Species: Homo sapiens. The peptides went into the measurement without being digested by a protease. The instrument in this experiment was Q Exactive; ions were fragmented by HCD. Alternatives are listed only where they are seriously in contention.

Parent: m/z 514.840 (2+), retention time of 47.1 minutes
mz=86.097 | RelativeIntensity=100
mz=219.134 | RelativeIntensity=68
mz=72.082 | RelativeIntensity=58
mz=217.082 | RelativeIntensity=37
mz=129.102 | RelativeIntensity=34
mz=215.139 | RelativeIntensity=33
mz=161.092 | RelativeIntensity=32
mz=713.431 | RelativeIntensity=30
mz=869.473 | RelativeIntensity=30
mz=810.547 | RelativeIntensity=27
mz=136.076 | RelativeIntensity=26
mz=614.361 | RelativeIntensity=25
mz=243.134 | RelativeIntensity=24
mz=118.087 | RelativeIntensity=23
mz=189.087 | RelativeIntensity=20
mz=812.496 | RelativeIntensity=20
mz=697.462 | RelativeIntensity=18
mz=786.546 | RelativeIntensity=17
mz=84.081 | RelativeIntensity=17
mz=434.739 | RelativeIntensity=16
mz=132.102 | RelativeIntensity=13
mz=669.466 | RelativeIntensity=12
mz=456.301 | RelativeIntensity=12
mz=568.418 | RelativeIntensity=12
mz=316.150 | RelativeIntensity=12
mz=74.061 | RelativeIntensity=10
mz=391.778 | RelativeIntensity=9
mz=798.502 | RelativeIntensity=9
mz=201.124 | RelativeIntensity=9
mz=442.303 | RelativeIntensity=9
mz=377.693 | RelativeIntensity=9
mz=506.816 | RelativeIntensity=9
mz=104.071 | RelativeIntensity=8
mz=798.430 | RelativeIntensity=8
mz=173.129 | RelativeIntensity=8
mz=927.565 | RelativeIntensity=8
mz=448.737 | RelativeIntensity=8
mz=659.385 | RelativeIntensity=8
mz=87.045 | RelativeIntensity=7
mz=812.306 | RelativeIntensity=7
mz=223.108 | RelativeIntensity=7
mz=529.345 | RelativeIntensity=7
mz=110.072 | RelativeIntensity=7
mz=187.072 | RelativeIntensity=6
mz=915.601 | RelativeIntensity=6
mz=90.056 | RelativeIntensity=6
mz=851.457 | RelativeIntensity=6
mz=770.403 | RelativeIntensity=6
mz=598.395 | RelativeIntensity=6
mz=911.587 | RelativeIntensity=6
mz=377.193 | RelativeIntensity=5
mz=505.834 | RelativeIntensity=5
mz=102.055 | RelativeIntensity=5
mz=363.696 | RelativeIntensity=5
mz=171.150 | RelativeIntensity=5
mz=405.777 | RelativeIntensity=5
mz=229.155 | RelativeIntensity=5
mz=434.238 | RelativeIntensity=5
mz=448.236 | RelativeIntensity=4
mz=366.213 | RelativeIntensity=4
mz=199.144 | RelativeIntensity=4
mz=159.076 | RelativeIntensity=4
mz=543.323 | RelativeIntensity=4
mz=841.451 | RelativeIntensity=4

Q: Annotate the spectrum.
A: 118.09 = y1 +V | 219.13 = y2 +T | 786.55 = y7 | 243.13 = b2 +IE | 598.40 = b5 +KKV | 697.46 = b6 +V | 810.55 = b7 +I | 405.78 = b7^2+ | 911.59 = b8 +T | 456.30 = b8^2+ | 201.12 = y2-H2O | 215.14 = a2 | 669.47 = a6 | 505.83 = p-H2O^2+ | 171.15 = internal-VV-CO | 199.14 = internal-VV | 72.08 = Imm-V | 74.06 = Imm-T | 84.08 = Imm-K-NH3 | 86.10 = Imm-L/I | 102.06 = Imm-E

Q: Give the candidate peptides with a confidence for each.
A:
1. IEKKVVITV: almost certain, 99%

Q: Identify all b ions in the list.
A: b2, b5, b6, b7 and b8.

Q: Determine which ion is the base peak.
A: Ion Imm-L/I is the peak at m/z 86.097: the immonium ion of leucine or isoleucine.